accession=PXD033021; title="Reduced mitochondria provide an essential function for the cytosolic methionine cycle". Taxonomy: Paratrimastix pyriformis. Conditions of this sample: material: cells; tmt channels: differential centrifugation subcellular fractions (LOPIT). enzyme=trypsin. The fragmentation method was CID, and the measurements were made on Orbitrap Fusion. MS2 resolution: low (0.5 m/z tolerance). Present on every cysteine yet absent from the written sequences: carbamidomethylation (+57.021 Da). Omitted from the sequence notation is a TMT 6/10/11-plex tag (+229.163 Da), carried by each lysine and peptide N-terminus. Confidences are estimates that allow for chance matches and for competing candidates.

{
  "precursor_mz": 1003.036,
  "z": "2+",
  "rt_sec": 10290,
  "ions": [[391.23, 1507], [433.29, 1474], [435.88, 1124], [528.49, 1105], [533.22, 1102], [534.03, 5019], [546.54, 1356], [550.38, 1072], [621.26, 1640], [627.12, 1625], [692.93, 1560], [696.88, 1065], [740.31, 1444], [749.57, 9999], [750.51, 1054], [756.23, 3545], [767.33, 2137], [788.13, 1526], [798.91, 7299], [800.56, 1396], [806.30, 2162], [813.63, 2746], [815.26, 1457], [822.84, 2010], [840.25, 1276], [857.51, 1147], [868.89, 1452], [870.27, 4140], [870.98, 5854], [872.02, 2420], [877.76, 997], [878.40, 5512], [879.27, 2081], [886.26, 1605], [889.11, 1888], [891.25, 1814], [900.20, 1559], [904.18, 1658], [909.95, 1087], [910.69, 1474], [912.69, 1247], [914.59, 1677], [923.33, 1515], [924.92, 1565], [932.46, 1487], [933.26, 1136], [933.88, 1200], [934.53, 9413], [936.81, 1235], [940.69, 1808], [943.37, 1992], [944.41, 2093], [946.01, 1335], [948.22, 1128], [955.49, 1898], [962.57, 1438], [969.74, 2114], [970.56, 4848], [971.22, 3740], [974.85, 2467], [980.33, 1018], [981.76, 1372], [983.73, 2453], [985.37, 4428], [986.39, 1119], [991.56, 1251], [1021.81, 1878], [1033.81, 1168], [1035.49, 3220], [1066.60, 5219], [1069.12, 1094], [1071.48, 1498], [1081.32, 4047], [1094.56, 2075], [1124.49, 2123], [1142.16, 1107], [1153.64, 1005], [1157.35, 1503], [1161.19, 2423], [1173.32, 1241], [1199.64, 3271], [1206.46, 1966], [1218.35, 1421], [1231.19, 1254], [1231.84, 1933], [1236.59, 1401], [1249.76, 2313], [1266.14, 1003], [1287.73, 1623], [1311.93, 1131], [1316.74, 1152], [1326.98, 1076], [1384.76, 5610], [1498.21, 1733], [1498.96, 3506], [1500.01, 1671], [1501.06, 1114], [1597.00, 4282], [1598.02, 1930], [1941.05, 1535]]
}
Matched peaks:
ion	m/z
y6+	621.26
y7+	749.57
y8+	806.30
y9+	934.53
y10+	1035.49
y12+	1249.76
b4+	756.23
b6+	970.56
b7+	1071.48
b8+	1199.64
b10+	1384.76
b12+	1597.00
y4-H2O+	391.23
y7+ 13C	750.51
b12+ 13C	1598.02
Interpretation: INLWDVTQGQLVGTMT (prob. 99%)
Elemental formula: C86[13C]4H146N21[15N]O27S
Monoisotopic mass: 2004.0553 Da
Share of listed intensity explained: 26%
Cleavages seen: 7 of 15
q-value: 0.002
Precursor neutral mass: 2004.057 Da
Order not fixed by the main ion series: I1-W4, D5-V6, L11-V12, G13-T16